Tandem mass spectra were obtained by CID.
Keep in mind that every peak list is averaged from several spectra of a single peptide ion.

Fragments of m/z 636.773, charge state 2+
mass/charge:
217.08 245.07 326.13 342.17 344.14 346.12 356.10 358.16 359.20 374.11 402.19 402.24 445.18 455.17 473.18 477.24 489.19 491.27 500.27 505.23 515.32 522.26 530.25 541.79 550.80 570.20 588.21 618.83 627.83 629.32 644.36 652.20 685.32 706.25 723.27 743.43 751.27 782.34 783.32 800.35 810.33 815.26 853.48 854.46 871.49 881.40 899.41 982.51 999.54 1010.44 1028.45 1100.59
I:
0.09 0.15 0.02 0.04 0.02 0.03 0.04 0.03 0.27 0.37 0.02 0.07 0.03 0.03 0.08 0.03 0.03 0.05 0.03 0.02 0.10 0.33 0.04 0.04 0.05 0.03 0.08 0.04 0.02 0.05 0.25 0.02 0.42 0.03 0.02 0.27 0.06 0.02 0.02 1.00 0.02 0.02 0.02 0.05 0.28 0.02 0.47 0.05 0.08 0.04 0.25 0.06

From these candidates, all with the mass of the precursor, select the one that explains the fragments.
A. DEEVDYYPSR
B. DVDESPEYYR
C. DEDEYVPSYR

A, i.e. DEEVDYYPSR. Matched b and y ions stand at 11 for A, 0 for B and 5 for C.

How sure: very high
Annotation:
| m/z | ion |
|---|---|
| 217.08 | a2 |
| 245.07 | b2 |
| 326.13 | int(EVD-H2O) |
| 342.17 | y3-NH3 |
| 344.14 | int(EVD) |
| 346.12 | a3 |
| 356.10 | b3-H2O |
| 359.20 | y3 |
| 374.11 | b3 |
| 445.18 | a4 |
| 455.17 | b4-H2O |
| 473.18 | b4 |
| 505.23 | y4-NH3 |
| 522.26 | y4 |
| 570.20 | b5-H2O |
| 588.21 | b5 |
| 685.32 | y5 |
| 723.27 | a6 |
| 751.27 | b6 |
| 782.34 | y6-H2O |
| 783.32 | y6-NH3 |
| 800.35 | y6 |
| 881.40 | y7-H2O |
| 899.41 | y7 |
| 1010.44 | y8-H2O |
| 1028.45 | y8 |